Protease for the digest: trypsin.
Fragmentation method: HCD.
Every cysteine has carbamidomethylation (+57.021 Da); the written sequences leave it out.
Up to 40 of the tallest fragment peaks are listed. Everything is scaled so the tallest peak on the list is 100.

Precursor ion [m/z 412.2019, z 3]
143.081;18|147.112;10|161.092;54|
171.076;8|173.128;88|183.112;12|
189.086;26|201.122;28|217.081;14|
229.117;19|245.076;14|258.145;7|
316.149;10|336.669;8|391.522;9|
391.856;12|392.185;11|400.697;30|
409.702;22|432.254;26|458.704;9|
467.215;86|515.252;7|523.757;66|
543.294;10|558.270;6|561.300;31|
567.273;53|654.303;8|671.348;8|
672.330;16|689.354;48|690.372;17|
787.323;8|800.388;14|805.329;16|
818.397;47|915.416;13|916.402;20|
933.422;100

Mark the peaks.
mz,ion
147.11,y1
161.09,a2
171.08,b2-H2O
173.13,internal-SL-CO
183.11,internal-SL-H2O
189.09,b2
201.12,internal-SL
217.08,internal-DE-CO
229.12,internal-LD
245.08,internal-DE
258.15,y2-H2O
316.15,internal-SLD
336.67,y5-NH3++
400.70,y6-H2O++
409.70,y6++
432.25,y3
458.70,y7-NH3++
467.22,y7++
523.76,y8++
558.27,y9-H2O++
561.30,y4
567.27,y9++
671.35,y5-H2O
672.33,y5-NH3
689.35,y5
800.39,y6-H2O
818.40,y6
915.42,y7-H2O
916.40,y7-NH3
933.42,y7

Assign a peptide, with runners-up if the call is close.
{"TSLDEQEREK": 0.99}

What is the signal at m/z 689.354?
The peak at m/z 689.354 comes from y5, that is, the last 5 residues (QEREK), charge 1+.

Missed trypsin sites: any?
n = 1; after R8.

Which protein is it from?
Chromosome partition protein Smc (B9G79_17490, A0A1Z3NCN8, Bdellovibrio bacteriovorus), residues 185 to 194.

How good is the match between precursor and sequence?
Since the calculated m/z is 412.2018, the error works out to +0.1 ppm.